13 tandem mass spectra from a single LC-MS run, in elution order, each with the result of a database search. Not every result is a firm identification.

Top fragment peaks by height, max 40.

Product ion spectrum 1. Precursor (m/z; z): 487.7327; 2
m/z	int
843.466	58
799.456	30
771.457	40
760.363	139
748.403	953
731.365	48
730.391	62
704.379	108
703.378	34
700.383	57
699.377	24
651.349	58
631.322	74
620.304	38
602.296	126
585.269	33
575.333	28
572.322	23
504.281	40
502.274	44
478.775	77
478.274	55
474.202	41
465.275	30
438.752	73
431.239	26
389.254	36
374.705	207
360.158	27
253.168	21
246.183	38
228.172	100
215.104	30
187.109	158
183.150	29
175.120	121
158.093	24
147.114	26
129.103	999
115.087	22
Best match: DVEEAQQR
ID confidence: 90%
Alternatives: -
Error: +4.5 ppm
Matched intensity: 15%
Cleavages seen: 5 of 7
Measured neutral mass: 973.451 Da
Marked peaks: y_1 175.120, y_3 431.239, y_4 502.274, y_5 631.322, y_6 760.363, b_2 215.104, y_1-NH3 158.093, a_2 187.109

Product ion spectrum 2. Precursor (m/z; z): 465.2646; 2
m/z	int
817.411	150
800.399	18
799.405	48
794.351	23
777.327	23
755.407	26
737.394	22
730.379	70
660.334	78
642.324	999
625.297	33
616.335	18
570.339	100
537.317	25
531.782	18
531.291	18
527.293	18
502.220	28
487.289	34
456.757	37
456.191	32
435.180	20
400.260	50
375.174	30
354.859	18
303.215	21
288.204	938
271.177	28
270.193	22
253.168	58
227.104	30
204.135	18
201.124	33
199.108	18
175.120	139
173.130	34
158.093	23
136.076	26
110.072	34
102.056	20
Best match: LREQDIR
ID confidence: 99%
Alternatives: -
Error: +6.0 ppm
Matched intensity: 73%
Cleavages seen: 5 of 6
Measured neutral mass: 928.515 Da
Marked peaks: y_1 175.120, y_2 288.204, y_4 531.291, y_5 660.334, b_2 270.193, b_4 527.293, b_5 642.324, b_6 755.407, y_1-NH3 158.093, y_2-NH3 271.177, y_6-NH3 799.405, b_2-NH3 253.168, b_5-NH3 625.297, b_6-H2O 737.394, imm E 102.056
Further peaks fit a co-eluting peptide: ISNESPVGK, 2+, precursor 465.75. Ions: b_2 201.124, y_2 204.135, y_4 400.260, y_5 487.289, y_6 616.335, y_7 730.379, y_8 817.411

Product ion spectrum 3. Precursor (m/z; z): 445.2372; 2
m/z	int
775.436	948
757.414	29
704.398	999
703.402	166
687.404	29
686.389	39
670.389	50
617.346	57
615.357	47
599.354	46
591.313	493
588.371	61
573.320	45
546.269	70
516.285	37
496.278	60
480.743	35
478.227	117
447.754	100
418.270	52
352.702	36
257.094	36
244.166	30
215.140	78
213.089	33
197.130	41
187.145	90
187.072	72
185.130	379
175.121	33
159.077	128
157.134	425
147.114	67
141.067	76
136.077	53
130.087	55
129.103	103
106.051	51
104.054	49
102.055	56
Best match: GEDGLSALK
ID confidence: 90%
Alternatives: -
Error: +5.1 ppm
Matched intensity: 14%
Cleavages seen: 4 of 8
Measured neutral mass: 888.460 Da
Marked peaks: y_1 147.114, y_4 418.270, y_6 588.371, y_7 703.402, b_2 187.072, y_1-H2O 129.103, y_1-NH3 130.087, a_2 159.077, imm E 102.055

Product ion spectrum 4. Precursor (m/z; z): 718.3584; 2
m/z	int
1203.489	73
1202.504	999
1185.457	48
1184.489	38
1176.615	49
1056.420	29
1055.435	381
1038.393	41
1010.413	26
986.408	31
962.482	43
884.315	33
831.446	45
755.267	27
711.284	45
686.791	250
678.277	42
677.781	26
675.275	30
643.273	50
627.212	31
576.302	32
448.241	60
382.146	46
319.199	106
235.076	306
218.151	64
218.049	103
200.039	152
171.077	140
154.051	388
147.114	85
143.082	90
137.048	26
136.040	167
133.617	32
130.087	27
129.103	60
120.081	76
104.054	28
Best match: MQTLMTGNEAIAR
ID confidence: 90%
Alternatives: -
Error: +4.4 ppm
Matched intensity: 4%
Cleavages seen: 3 of 12
Measured neutral mass: 1434.702 Da
Marked peaks: y_8 831.446, y_9 962.482, y_11 1176.615, imm M 104.054

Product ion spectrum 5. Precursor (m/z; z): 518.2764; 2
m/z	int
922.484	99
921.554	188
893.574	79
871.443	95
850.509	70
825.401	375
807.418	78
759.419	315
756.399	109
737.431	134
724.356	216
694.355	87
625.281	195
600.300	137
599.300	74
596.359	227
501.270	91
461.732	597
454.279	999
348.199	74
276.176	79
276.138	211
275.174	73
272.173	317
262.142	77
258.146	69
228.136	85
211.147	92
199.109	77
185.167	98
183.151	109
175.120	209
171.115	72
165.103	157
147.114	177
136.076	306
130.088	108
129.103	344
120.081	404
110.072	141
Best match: LPTVSFEDK
ID confidence: 99%
Alternatives: -
Error: +9.5 ppm
Matched intensity: 38%
Cleavages seen: 6 of 8
Measured neutral mass: 1034.538 Da
Marked peaks: y_1 147.114, y_2 262.142, y_5 625.281, y_6 724.356, y_7 825.401, y_8²⁺ 461.732, b_2 211.147, y_1-H2O 129.103, y_1-NH3 130.088, b_7-H2O 756.399, a_2 183.151, imm F 120.081

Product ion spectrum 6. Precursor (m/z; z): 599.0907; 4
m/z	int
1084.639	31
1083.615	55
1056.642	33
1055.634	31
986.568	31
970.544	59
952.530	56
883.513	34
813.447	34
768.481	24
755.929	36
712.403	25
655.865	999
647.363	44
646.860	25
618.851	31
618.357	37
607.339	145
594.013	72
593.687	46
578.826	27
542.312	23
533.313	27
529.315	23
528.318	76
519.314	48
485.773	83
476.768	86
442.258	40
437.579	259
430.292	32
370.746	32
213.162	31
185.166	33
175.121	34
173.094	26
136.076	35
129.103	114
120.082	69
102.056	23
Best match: RLKEAGLDSIPGGGAEILADRVR
ID confidence: 90%
Alternatives: -
Error: +6.3 ppm
Matched intensity: 75%
Cleavages seen: 8 of 22
Measured neutral mass: 2392.334 Da
Marked peaks: y_1 175.121, y_3 430.292, y_11²⁺ 578.826, y_12²⁺ 607.339, y_13²⁺ 655.865, y_13³⁺ 437.579, y_14²⁺ 712.403, y_15²⁺ 755.929, y_16²⁺ 813.447, b_7 768.481, b_8 883.513, b_8²⁺ 442.258, b_9 970.544, b_9²⁺ 485.773, b_10 1083.615, b_10²⁺ 542.312, y_13-H2O²⁺ 646.860, y_13-NH3²⁺ 647.363, b_9-H2O 952.530, b_9-H2O²⁺ 476.768, b_10-H2O²⁺ 533.313, a_10 1055.634, imm E 102.056, a_10 isotope 1056.642

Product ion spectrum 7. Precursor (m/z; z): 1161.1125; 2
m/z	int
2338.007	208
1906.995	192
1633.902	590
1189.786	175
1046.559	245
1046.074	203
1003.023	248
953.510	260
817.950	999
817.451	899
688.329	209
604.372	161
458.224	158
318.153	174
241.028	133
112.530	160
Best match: MVSVGVDPAGPTKDVTYGSVTLK
ID confidence: 60%
Alternatives: -
Measured neutral mass: 2320.210 Da
Marked peaks: y_6 604.372, y_16 1633.902, y_16²⁺ 817.451, y_21²⁺ 1046.074, b_3 318.153, b_7 688.329, y_16²⁺ isotope 817.950

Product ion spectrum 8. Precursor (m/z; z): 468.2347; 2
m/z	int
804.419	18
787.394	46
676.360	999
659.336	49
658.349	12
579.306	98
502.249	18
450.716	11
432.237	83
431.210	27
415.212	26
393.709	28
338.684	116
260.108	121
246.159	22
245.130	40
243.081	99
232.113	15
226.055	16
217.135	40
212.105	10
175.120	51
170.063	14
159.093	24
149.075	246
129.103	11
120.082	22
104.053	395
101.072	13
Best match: MQPFWAR
ID confidence: 99%
Alternatives: -
Error: +6.9 ppm
Matched intensity: 87%
Cleavages seen: 6 of 6
Measured neutral mass: 934.455 Da
Marked peaks: y_1 175.120, y_2 246.159, y_3 432.237, y_4 579.306, y_5 676.360, y_5²⁺ 338.684, y_6 804.419, b_2 260.108, y_3-NH3 415.212, y_5-NH3 659.336, y_6-NH3 787.394, b_2-NH3 243.081, a_2 232.113, int. PF-CO 217.135, int. PF 245.130, int. PFW 431.210, int. PFWA 502.249, imm Q 101.072, imm M 104.053, imm F 120.082, imm W 159.093

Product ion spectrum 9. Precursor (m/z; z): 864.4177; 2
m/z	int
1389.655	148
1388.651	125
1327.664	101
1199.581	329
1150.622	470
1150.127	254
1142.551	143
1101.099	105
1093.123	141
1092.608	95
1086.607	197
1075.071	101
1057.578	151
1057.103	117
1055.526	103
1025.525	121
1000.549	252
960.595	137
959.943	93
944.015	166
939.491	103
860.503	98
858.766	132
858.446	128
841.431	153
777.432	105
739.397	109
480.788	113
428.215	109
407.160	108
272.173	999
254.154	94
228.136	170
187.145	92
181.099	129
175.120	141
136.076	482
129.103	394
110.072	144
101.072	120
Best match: VTAEQGSDVFEYAVGR
ID confidence: 90%
Alternatives: -
Error: +2.7 ppm
Matched intensity: 22%
Cleavages seen: 5 of 15
Measured neutral mass: 1726.821 Da
Marked peaks: y_1 175.120, y_7 841.431, y_9 1055.526, y_10 1142.551, y_11 1199.581, b_3-H2O 254.154, imm Q 101.072, imm Y 136.076

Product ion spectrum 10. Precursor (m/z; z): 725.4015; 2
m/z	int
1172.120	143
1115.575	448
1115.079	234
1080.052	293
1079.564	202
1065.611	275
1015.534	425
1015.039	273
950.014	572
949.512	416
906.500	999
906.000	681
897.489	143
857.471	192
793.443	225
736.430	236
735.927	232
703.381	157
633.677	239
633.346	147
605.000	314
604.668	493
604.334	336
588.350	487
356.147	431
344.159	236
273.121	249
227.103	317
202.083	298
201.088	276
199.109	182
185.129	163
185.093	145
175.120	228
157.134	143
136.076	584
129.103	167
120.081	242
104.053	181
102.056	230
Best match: GYFPREELLGLR
ID confidence: 60%
Alternatives: -
Measured neutral mass: 1448.788 Da
Marked peaks: y_1 175.120, y_9-NH3 1065.611, imm E 102.056, imm F 120.081, imm Y 136.076

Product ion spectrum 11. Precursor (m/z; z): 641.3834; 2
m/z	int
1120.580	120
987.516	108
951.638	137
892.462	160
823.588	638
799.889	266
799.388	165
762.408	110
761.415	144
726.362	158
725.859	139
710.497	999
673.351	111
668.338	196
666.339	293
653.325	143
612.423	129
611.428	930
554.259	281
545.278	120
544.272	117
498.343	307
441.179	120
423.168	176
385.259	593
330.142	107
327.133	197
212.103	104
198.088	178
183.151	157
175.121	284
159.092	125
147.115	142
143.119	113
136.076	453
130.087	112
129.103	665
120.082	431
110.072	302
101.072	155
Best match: EGGSQLVLLPLR
ID confidence: 99%
Alternatives: -
Error: +5.5 ppm
Matched intensity: 46%
Cleavages seen: 7 of 11
Measured neutral mass: 1280.752 Da
Marked peaks: y_1 175.121, y_3 385.259, y_4 498.343, y_5 611.428, y_6 710.497, y_7 823.588, y_8 951.638, b_5-H2O 441.179, b_6-H2O 554.259, b_7-H2O 653.325, int. GGSQ 330.142, imm Q 101.072

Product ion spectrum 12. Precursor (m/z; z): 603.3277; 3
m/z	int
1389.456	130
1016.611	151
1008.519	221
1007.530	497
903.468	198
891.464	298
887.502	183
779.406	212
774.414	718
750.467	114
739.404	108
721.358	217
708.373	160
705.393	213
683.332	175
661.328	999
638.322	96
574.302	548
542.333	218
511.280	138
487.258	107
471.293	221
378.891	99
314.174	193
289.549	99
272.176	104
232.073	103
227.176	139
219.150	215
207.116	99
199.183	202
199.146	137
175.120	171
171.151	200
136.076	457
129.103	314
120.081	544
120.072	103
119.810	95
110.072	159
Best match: SSLQAAYSLLLSGENVR
ID confidence: 90%
Alternatives: -
Error: +7.6 ppm
Matched intensity: 38%
Cleavages seen: 7 of 16
Measured neutral mass: 1806.961 Da
Marked peaks: y_1 175.120, y_5 574.302, y_6 661.328, y_7 774.414, y_8 887.502, b_5 487.258, b_7 721.358, b_9-H2O 903.468, imm Y 136.076

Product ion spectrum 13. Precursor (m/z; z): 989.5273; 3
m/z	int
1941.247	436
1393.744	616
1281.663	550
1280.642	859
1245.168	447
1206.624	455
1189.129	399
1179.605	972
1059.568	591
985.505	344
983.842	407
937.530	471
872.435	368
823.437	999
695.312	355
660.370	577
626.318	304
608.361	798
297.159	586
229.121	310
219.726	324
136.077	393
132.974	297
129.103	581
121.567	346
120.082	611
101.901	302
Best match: FLPHIPPEQFPAQALTNELYIESGVR
ID confidence: 90%
Alternatives: -
Error: +8.9 ppm
Matched intensity: 57%
Cleavages seen: 8 of 25
Measured neutral mass: 2965.560 Da
Marked peaks: y_6 660.370, y_7 823.437, y_10 1179.605, y_11 1280.642, y_12 1393.744, b_5 608.361, b_9 1059.568, b_10 1206.624, prec-NH3³⁺ 983.842, int. PAQ 297.159, imm F 120.082, imm Y 136.077

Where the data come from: Biological source: Acididesulfobacillus acetoxydans. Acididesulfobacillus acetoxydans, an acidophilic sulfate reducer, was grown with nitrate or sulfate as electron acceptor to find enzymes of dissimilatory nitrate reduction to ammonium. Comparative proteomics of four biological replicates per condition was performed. Cleavage enzyme: trypsin. The mass spectrometer used was Orbitrap Exploris 480, with HCD as the fragmentation method.